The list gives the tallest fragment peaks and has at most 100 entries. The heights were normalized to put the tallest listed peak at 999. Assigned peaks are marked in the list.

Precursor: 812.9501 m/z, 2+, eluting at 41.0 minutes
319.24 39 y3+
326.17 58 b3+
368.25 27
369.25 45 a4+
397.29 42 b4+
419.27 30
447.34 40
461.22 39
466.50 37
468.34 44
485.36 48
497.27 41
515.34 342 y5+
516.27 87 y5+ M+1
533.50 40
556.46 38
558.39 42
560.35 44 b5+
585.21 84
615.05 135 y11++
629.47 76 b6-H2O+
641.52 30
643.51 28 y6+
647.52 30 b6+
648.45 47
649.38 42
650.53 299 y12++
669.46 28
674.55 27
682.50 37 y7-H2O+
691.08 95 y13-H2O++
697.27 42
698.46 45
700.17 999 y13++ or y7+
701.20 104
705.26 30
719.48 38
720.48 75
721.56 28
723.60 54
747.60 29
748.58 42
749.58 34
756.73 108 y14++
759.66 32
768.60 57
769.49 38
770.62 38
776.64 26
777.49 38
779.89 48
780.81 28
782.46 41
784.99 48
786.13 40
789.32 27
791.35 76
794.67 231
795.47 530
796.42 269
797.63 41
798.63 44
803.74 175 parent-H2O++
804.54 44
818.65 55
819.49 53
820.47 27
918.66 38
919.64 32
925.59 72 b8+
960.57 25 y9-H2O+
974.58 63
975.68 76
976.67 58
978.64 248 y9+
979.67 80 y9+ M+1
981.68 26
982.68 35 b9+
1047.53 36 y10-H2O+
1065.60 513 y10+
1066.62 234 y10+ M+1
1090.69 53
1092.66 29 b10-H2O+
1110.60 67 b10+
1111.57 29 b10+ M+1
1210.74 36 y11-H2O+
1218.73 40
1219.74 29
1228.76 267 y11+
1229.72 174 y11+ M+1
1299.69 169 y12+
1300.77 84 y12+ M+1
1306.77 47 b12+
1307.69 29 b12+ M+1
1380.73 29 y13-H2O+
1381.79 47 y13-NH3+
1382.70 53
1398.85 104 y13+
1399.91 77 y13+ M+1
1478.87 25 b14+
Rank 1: IIVAYSYDGKPVTAK, 99%
PTMs: none | Molecular formula: C76H121N17O22 | Error: -1.0 ppm | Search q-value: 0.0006 | From protein: Formate--tetrahydrofolate ligase (fhs, A0A1M5PPP1) | Protein positions: 222-236 | Taxon: Butyrivibrio fibrisolvens | Observed mass: 1623.886 Da

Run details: Sample details: medium: YCFA medium. The proteins underwent trypsin digestion. Note that fragmentation was by CID. Low-resolution MS/MS; allow 0.5 m/z on fragment masses.